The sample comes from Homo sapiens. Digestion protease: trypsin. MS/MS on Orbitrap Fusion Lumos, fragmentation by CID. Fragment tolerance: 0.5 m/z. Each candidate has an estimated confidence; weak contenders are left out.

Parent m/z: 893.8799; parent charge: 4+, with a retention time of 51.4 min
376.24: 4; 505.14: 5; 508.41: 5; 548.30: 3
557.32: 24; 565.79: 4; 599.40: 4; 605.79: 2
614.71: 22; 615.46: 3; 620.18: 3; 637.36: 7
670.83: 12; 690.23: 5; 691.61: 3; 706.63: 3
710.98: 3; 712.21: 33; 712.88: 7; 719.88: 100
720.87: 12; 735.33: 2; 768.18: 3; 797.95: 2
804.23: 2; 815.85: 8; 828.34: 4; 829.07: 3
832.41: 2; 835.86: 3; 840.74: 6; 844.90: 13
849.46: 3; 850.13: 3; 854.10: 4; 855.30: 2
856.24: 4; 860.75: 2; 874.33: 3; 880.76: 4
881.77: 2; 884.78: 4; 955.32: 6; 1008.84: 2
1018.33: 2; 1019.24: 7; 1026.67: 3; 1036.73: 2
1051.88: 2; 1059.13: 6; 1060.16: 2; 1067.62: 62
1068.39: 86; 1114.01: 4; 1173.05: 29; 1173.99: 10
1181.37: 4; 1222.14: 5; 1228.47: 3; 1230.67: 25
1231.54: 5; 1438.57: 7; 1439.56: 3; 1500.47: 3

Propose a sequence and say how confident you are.
(tmt)-GAS(ph)ENEEEDDDYNK(tmt)PLDPNS(ph)DDEK(tmt)
Confidence: probable, 95%
Not ruled out: -

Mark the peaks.
719.88 (y10 2+); 1068.39 (b14 2+); 1067.62 (b15-H3PO4 2+); 1173.05 (b16 2+); 1230.67 (b17 2+); 557.32 (y7 2+); 614.71 (y8 2+); 670.83 (y10-H3PO4 2+); 1438.57 (y10); 1019.24 (b14-H3PO4 2+); 376.24 (y1); 565.79 (y8-H3PO4 2+); 1500.47 (b11); 1228.47 (y8); 1439.56 (y10 iso1); 768.18 (b5); 849.46 (y11-H3PO4 2+); 735.33 (y4); 832.41 (b12 2+)

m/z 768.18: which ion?
That peak, m/z 768.18, is b5: the first 5 residues (GASEN), charge 1+.